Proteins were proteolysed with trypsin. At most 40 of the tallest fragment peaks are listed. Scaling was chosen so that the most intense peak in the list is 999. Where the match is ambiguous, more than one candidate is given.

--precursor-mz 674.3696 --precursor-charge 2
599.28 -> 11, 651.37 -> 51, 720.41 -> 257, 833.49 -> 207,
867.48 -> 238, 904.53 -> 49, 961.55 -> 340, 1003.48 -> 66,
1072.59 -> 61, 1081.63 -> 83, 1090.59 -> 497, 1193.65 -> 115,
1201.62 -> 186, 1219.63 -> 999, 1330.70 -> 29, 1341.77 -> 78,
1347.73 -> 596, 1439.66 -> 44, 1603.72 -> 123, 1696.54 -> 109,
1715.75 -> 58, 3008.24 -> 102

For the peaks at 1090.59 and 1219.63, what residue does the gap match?
Subtraction gives 129.04, which matches the residue mass of glutamate (E) (129.04).

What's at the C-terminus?
The residue is arginine (R).

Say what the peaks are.
  720.41 y6
  833.49 y7 +I
  904.53 y8 +A
  961.55 y9 +G
  1090.59 y10 +E
  1219.63 y11 +E
  1072.59 y10-H2O
  1201.62 y11-H2O
  1347.73 precursor

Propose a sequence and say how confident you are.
{"KEEGAISTIMLR": "99%"}

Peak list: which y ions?
y6, y7, y8, y9, y10 and y11.

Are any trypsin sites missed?
No cut occurred after K1, so the count is 1.

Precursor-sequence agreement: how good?
Computed m/z 674.3687, giving +1.4 ppm error.

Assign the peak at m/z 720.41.
m/z 720.41 is assigned as y6, that is, the last 6 residues (STIMLR), charge 1+.